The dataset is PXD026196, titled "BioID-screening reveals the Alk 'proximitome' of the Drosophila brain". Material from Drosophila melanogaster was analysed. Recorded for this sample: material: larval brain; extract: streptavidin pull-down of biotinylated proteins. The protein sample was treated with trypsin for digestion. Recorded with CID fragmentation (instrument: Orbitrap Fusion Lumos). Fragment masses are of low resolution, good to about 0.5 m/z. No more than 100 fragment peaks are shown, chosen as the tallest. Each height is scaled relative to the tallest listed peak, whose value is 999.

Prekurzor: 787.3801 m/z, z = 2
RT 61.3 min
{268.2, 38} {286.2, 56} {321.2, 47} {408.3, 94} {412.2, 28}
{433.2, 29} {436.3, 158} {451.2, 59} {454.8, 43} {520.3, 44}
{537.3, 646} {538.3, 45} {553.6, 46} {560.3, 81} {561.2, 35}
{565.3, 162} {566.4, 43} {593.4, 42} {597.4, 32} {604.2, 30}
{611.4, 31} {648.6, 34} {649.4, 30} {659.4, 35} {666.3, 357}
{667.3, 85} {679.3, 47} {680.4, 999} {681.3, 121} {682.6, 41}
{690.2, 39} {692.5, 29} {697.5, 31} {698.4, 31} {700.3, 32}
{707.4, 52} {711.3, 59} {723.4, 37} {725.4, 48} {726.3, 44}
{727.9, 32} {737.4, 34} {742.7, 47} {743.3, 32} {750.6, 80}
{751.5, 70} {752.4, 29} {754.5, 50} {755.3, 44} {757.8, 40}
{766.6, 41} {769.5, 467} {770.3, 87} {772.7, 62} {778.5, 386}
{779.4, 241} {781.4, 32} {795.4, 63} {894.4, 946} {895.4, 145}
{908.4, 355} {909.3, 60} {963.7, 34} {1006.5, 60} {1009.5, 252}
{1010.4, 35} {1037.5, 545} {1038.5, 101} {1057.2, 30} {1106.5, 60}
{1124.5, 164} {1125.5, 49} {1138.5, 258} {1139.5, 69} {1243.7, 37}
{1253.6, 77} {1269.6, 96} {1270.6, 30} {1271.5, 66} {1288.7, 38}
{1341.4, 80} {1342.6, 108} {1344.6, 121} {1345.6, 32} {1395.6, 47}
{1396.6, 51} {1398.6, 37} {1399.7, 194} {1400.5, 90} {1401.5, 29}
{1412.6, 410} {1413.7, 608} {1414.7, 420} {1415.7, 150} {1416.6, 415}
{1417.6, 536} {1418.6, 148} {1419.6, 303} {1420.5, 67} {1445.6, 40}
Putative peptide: [TMTpro]-MEDVEESFQR
P(correct): 0.99
Molecular formula: C60[13C]7H105N15[15N]2O24S | Calculated monoisotopic mass: 1572.7415 Da | Mass error: +2.7 ppm | Bond coverage: 9 of 9 | Source protein: Pyruvate carboxylase (Pcb, Q0E9E2) | Taxon: Drosophila melanogaster | Observed mass: 1572.746 Da | Residues whose order the peaks leave open: none
Peaks accounted for: [(286.2, "y2-NH3"), (408.3, "a1"), (433.2, "y3-NH3"), (436.3, "b1"), (520.3, "y4-NH3"), (537.3, "y4 or a2"), (565.3, "b2"), (566.4, "b2 isotope"), (666.3, "y5"), (667.3, "y5 isotope"), (680.4, "b3"), (681.3, "b3 isotope"), (778.5, "prec-H2O++"), (779.4, "b4"), (795.4, "y6"), (894.4, "y7"), (895.4, "y7 isotope"), (908.4, "b5"), (909.3, "b5 isotope"), (1009.5, "y8"), (1010.4, "y8 isotope"), (1037.5, "b6"), (1038.5, "b6 isotope"), (1106.5, "b7-H2O"), (1124.5, "b7"), (1125.5, "b7 isotope"), (1138.5, "y9"), (1139.5, "y9 isotope"), (1253.6, "b8-H2O"), (1271.5, "b8"), (1399.7, "b9"), (1400.5, "b9 isotope")]